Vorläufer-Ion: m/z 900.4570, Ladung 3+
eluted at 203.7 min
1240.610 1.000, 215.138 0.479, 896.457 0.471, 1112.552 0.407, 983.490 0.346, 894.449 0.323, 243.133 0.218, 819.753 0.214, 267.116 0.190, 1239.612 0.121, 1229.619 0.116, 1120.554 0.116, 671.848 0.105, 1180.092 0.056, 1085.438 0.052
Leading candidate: EIVGEKELVDFTVQESPFDRFSK (tentative)
Precursor neutral mass: 2698.349 Da
Annotation:
896.46: y7+
983.49: y8+
243.13: b2+
671.85: b12-H2O++
215.14: a2+
894.45: precursor-H2O+++

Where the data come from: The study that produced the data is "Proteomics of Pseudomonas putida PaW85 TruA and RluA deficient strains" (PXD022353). Organism: Pseudomonas putida KT2440. The digesting enzyme was trypsin. The instrument in this experiment was LTQ Orbitrap XL.